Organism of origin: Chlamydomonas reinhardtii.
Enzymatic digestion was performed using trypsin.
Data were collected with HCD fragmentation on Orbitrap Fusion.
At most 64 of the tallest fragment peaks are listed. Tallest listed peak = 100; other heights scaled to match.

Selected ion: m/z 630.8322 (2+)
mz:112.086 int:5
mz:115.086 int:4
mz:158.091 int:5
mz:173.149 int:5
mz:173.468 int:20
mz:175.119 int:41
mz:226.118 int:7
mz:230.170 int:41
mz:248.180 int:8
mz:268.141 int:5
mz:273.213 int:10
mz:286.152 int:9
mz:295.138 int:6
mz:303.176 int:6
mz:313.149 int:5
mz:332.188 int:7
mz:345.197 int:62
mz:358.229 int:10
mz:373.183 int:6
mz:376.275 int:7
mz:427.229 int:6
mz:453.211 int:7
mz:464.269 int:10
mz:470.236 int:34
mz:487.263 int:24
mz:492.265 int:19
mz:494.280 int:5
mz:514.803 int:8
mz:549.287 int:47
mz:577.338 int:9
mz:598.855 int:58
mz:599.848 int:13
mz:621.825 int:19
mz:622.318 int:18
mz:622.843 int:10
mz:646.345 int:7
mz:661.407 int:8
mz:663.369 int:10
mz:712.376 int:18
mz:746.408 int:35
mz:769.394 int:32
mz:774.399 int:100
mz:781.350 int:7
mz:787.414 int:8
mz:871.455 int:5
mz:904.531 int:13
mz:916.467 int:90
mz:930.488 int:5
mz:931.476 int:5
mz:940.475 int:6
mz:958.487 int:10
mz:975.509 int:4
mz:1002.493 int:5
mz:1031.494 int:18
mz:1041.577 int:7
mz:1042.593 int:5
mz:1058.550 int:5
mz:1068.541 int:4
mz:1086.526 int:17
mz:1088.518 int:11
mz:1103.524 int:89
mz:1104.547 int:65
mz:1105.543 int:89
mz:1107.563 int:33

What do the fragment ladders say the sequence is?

Taking the precursor at m/z 630.8322 with its charge of 2+, we get a neutral mass of 1259.650 Da.

y-ion series, C-terminus onward, starting at 19.018 (water plus a proton):
y1 175.119: +156.101 = R
y2 303.176: +128.057 = Q
y4 487.263: +184.087 = a mass that would fit P + S
y6 712.376: +225.113 = a mass that would fit P + Q
y7 769.394: +57.018 = G
y8 916.467: +147.073 = F
Spacing between the final y ion and MH+: 344.19 = D with the terminal +229.16

Reading the b ions from the N-terminus, with a proton (1.007) as the start:
b1 345.197: +344.190 = D with the terminal +229.16
b2 492.265: +147.068 = F
b3 549.287: +57.022 = G
b4 646.345: +97.058 = P
b5 774.399: +128.054 = Q
b6 871.455: +97.056 = P
b7 958.487: +87.032 = S
b8 1086.526: +128.039 = Q
Subtracting water and the last b ion from MH+: 156.12 = R

Match = [+229.1629]-DFGPQPSQR, mass (calc.) = 1259.646 Da.

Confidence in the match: 99%
Interpreted peaks:
175.119,y1
303.176,y2
487.263,y4
712.376,y6
769.394,y7
916.467,y8
345.197,b1
492.265,b2
549.287,b3
646.345,b4
774.399,b5
871.455,b6
958.487,b7
1086.526,b8
158.091,y1-NH3
286.152,y2-NH3
373.183,y3-NH3
470.236,y4-NH3
940.475,b7-H2O
1068.541,b8-H2O
464.269,a2
746.408,a5
930.488,a7
1058.550,a8
621.825,parent-H2O^2+
622.318,parent-NH3^2+
226.118,internal PQ
295.138,internal QPS-H2O
313.149,internal QPS
112.086,Imm-R-NH3
230.170,intact tag